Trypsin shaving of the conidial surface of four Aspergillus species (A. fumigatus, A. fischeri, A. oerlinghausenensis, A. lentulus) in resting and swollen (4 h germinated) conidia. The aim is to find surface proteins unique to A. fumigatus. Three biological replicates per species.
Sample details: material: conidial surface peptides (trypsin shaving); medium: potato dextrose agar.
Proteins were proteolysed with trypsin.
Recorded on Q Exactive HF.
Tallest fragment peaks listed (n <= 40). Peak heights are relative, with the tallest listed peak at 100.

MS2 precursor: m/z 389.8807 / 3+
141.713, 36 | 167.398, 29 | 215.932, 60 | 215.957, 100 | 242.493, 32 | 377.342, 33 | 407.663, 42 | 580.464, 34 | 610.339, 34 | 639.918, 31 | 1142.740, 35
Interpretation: LGARDPPQWK - 0.60; or something unlisted - 0.40
Matched peaks: 610.34 b6